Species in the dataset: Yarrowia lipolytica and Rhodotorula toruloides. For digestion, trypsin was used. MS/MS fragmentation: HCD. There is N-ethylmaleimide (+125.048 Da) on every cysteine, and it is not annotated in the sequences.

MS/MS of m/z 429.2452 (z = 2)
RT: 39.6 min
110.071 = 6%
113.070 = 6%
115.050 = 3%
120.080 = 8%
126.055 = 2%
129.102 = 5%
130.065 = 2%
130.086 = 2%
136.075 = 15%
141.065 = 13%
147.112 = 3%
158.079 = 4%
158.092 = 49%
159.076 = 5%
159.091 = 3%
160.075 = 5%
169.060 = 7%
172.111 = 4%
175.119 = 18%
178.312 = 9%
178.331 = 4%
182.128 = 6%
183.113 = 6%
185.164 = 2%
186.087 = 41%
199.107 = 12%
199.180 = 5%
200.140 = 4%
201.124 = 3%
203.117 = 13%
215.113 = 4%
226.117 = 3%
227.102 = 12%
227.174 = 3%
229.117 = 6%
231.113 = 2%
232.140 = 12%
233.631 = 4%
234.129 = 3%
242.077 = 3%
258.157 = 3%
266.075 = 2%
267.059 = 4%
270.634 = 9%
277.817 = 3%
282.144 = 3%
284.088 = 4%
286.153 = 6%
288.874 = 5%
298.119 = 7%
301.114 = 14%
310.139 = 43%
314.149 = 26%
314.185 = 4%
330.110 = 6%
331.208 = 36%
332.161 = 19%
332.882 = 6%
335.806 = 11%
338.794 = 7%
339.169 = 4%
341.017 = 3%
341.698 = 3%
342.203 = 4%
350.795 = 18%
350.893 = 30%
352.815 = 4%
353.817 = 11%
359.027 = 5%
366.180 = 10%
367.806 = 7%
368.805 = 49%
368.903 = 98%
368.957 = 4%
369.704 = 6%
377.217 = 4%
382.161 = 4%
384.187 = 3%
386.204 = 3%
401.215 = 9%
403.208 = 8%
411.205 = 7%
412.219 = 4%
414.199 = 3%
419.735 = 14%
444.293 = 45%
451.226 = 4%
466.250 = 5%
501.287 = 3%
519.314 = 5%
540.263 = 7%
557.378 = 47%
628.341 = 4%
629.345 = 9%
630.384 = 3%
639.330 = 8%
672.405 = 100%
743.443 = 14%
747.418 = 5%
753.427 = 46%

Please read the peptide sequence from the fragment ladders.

In neutral form, the 2+ precursor at m/z 429.2452 has a mass of 856.476 Da.

The y ladder begins at 19.018 (water plus a proton) and is read from the C-terminus:
y1 175.119: +156.101 = R
y2 232.140: +57.021 = G
y3 331.208: +99.068 = V
y4 444.293: +113.085 = L/I
y5 557.378: +113.085 = L/I
y6 672.405: +115.027 = D
y7 743.443: +71.038 = A
From the final y ion to the full peptide (MH+): 114.04 = N

b series | from N-terminus | start H+ (1.007):
b2 186.087: +185.080 = a gap that may be A + N, or G + Q (this step gives no order)
b3 301.114: +115.027 = D
b4 414.199: +113.085 = L/I

NADLLVGR is the matched peptide, and its calculated mass is 856.477 Da. The mass differences alone cannot distinguish L from I.

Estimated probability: 99%
Interpreted peaks: 158.09 is a(2) | 169.06 is b(2)-NH3 | 175.12 is y(1) | 186.09 is b(2) | 215.11 is y(2)-NH3 | 232.14 is y(2) | 284.09 is b(3)-NH3 | 301.11 is b(3) | 314.19 is y(3)-NH3 | 331.21 is y(3) | 342.20 is internal-DLL | 386.20 is a(4) | 414.20 is b(4) | 444.29 is y(4) | 557.38 is y(5) | 672.41 is y(6) | 743.44 is y(7)